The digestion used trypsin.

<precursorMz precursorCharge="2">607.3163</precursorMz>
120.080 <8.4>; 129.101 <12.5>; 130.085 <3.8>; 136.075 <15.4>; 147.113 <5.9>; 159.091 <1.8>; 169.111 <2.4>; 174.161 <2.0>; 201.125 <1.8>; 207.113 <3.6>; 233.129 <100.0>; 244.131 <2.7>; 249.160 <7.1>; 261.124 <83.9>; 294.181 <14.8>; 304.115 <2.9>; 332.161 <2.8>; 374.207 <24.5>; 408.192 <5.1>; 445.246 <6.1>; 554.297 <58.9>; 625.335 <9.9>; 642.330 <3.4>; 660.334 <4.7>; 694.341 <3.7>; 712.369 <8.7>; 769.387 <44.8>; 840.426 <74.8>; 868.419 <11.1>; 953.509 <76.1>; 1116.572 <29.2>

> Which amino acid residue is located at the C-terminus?
Lysine, i.e. K.

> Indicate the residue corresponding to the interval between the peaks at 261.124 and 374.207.
Here the gap is 113.083, a match for leucine or isoleucine (L/I) with its residue mass of 113.084.

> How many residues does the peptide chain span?
The peptide is 11 residues long.

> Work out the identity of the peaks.
147.113: y1+ +K
294.181: y2+ +F
554.297: y4+ +PY
625.335: y5+ +A
712.369: y6+ +S
769.387: y7+ +G
840.426: y8+ +A
953.509: y9+ +L
1116.572: y10+ +Y
261.124: b2+ +PY
374.207: b3+ +L
445.246: b4+ +A
660.334: b7+ +GSA
129.101: y1-H2O+
130.085: y1-NH3+
642.330: b7-H2O+
233.129: a2+
332.161: internal-APY
408.192: internal-PYF
120.080: F immonium
136.075: Y immonium

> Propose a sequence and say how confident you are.
PYLAGSAPYFK
Match confidence: 0.99

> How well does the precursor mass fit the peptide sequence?
The theoretical value, m/z 607.3162, yields a relative error of +0.1 ppm.

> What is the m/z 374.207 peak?
Peak m/z 374.207 -> b3+: the first 3 residues (PYL), charge 1+.